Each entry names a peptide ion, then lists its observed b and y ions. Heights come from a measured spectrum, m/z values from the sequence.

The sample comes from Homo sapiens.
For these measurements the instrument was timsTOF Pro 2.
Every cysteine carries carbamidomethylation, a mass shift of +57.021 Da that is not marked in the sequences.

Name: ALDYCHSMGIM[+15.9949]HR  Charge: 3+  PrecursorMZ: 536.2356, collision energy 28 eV
BEGIN PEAKS
300.155  62% "b3+"
459.213  100% "y3+"
572.744  68% "y9++"
654.276  98% "y10++"
711.789  17% "y11++"
984.450  70% "y8+"
END PEAKS

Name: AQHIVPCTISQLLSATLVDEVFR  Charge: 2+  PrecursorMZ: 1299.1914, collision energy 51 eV
BEGIN PEAKS
450.246  57% "b4+"
549.314  26% "b5+"
550.298  100% "y4+"
665.325  19% "y5+"
1020.530  19% "b9+"
1461.788  87% "b13+"
END PEAKS

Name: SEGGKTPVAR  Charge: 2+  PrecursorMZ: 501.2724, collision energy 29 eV
BEGIN PEAKS
217.082  9% "b2+"
246.156  22% "y2+"
345.224  10% "y3+"
442.277  100% "y4+"
459.220  14% "b5+"
543.325  61% "y5+"
560.267  14% "b6+"
657.320  6% "b7+"
671.420  3% "y6+"
728.441  27% "y7+"
785.463  45% "y8+"
914.505  7% "y9+"
END PEAKS

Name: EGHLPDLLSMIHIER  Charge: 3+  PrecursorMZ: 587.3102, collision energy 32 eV
BEGIN PEAKS
277.656  63% "y4++"
304.162  54% "y2+"
324.130  100% "b3+"
334.198  51% "y5++"
381.693  41% "b7++"
399.718  61% "y6++"
417.246  53% "y3+"
437.214  28% "b4+"
554.305  78% "y4+"
649.294  10% "b6+"
662.358  20% "y11++"
667.389  32% "y5+"
762.378  32% "b7+"
798.429  24% "y6+"
875.462  46% "b8+"
885.461  94% "y7+"
962.494  51% "b9+"
998.545  46% "y8+"
1111.629  23% "y9+"
1226.656  9% "y10+"
END PEAKS

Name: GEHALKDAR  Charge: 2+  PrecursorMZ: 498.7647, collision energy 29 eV
BEGIN PEAKS
246.156  37% "y2+"
324.130  77% "b3+"
361.183  11% "y3+"
395.167  100% "b4+"
489.278  51% "y4+"
508.251  53% "b5+"
602.362  39% "y5+"
673.399  13% "y6+"
751.373  26% "b7+"
END PEAKS

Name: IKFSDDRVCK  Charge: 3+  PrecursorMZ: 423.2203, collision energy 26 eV
BEGIN PEAKS
296.160  67% "b5++"
307.143  25% "y2+"
339.174  20% "y5++"
396.687  43% "y6++"
440.203  64% "y7++"
513.737  100% "y8++"
562.313  11% "y4+"
577.785  72% "y9++"
677.340  54% "y5+"
792.367  12% "y6+"
879.399  56% "y7+"
1026.467  22% "y8+"
END PEAKS